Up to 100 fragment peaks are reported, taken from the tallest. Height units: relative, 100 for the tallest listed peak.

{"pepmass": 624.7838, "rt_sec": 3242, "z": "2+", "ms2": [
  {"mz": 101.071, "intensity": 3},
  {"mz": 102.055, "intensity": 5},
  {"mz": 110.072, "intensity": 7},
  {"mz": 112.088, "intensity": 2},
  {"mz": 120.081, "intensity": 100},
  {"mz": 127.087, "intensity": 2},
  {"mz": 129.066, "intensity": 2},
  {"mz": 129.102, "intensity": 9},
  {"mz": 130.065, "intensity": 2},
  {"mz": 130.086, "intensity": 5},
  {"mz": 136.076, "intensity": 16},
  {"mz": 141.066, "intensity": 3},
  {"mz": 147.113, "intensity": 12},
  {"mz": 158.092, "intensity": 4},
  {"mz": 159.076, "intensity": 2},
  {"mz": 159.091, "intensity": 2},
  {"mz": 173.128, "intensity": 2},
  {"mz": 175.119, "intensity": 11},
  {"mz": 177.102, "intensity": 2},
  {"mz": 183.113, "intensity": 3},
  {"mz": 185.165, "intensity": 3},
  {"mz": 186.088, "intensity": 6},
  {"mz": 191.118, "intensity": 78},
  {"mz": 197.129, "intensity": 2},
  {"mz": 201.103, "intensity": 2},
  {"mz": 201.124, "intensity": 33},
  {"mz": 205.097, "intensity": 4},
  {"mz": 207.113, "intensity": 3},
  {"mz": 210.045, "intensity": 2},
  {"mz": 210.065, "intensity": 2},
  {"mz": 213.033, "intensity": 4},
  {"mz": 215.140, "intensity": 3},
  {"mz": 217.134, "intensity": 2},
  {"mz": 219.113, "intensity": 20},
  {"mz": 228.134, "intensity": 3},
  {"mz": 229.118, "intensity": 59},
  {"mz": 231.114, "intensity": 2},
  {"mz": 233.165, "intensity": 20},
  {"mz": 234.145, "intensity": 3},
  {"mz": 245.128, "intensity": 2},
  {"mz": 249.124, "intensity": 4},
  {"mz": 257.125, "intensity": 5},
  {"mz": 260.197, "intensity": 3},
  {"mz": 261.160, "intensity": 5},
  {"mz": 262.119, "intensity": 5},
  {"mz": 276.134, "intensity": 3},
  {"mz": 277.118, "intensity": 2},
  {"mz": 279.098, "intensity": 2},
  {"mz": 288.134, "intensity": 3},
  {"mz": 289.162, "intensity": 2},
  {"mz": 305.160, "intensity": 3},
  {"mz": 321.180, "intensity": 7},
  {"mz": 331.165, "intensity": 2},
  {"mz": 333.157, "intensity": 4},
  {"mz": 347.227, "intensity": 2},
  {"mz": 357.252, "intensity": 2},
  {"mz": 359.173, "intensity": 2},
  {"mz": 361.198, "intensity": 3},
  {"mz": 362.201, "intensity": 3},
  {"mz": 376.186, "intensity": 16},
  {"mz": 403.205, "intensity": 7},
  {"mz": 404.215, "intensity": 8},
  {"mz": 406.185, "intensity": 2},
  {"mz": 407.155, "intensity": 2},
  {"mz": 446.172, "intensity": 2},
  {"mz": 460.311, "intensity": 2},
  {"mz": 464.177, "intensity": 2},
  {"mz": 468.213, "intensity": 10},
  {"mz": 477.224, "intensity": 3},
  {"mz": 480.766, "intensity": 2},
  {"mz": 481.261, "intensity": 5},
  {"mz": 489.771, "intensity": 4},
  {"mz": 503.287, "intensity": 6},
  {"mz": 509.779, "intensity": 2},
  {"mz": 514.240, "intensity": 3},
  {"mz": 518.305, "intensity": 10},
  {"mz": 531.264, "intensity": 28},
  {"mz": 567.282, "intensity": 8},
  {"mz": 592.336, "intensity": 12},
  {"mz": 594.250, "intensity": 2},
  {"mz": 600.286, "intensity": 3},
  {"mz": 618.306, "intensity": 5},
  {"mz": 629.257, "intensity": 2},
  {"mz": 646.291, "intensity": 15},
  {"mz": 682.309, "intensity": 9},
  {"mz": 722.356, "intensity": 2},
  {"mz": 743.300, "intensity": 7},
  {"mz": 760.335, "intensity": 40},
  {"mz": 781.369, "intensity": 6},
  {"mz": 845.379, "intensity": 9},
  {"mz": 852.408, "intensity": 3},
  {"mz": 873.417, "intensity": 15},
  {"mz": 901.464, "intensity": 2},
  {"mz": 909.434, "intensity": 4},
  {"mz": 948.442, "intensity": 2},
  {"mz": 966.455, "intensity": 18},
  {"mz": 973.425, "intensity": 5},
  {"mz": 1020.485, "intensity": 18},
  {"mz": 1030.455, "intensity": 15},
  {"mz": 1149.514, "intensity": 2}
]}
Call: AFGGAYDVM(ox)SSK
Reliability: 99%
Theoretical neutral mass: 1247.5492 Da
Error: +3.0 ppm
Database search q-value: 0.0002
Organism: Caenorhabditis elegans
Neutral mass: 1247.553 Da
Order taken from the database: A1-F2
Peak annotations:
ion	m/z
immonium F	120.08
y1-H2O	129.10
y1-NH3	130.09
immonium Y	136.08
y1	147.11
GGA internal	186.09
a2	191.12
b2-H2O	201.10
b2	219.11
y2	234.15
FGG internal	262.12
b3	276.13
a4	305.16
y3	321.18
b4	333.16
y4-CH4SO	404.22
GAYD internal	407.16
y4	468.21
y5-CH4SO	503.29
y5	567.28
y6-CH4SO	618.31
y6	682.31
y7-CH4SO	781.37
y7	845.38
y8-CH4SO	852.41
y9-CH4SO	909.43
y10-CH4SO	966.46
y9	973.43
y10	1030.46
Probable co-eluting peptide: VEFINDQNNR [z=2] - y1 175.12, b2 229.12, y2 289.16, b3 376.19, y3 403.21, y4 531.26, y5 646.29, y6 760.34, y7 873.42, y8 1020.49

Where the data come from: The study covers Caenorhabditis elegans and Homo sapiens. The digest was prepared with trypsin. The fragmentation method was HCD, and the measurements were made on Q Exactive HF.